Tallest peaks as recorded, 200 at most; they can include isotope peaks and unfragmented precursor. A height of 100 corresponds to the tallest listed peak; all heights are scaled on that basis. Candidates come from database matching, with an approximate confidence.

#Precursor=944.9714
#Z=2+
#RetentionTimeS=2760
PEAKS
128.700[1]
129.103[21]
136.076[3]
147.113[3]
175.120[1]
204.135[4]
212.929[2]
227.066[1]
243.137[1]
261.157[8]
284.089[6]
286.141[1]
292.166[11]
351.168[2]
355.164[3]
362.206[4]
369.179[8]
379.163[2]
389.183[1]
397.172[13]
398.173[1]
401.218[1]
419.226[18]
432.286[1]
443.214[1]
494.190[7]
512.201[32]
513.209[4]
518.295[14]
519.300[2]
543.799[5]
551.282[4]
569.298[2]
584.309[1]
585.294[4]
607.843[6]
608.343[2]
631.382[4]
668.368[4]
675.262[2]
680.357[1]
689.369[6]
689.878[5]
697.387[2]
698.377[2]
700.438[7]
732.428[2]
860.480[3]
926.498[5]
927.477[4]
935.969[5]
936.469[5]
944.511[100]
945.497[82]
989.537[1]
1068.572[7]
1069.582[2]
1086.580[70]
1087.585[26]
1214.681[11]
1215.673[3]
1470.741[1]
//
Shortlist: {"EN(-nh3)GLDYKPEQTIVGTGGK": "75%"}
Identified fragments: 129.103 y1-H2O, 136.076 imm. Y, 147.113 y1, 204.135 y2, 227.066 b2, 261.157 y3, 284.089 b3, 286.141 int GLD, 292.166 int YK, 355.164 int PEQ, 362.206 y4, 369.179 a4, 379.163 b4-H2O, 397.172 b4, 398.173 b4 isotope, 401.218 y5-H2O, 419.226 y5, 494.190 b5-H2O, 512.201 b5, 513.209 b5 isotope, 518.295 y6, 519.300 y6 isotope, 543.799 y11 2+, 569.298 int PEQTI, 607.843 y12 2+, 608.343 y12 2+ isotope, 631.382 y7, 668.368 int PEQTIV, 675.262 b6, 689.369 y13 2+, 732.428 y8, 860.480 y9, 935.969 precursor-H2O 2+, 936.469 precursor-H2O 2+ isotope, 989.537 y10, 1068.572 y11-H2O, 1069.582 y11-H2O isotope, 1086.580 y11, 1087.585 y11 isotope, 1214.681 y12

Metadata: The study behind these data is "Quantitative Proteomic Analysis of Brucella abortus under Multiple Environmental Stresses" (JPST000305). Sample: Brucella abortus. Brucella abortus was exposed for 3 h to seven single stresses (serum, nutrient starvation, acid/heat/salt/osmotic, peroxide/nitric oxide, oxygen deficiency, iron limitation, polymyxin B) and a combined multi-stress, then compared with a control grown in tryptic soy broth. Label-free proteomics quantified the proteome changes, with two biological and two technical replicates per condition. Sample conditions: strain: 104-M; material: cells. Cleavage enzyme: trypsin. Analysis was carried out on Q Exactive.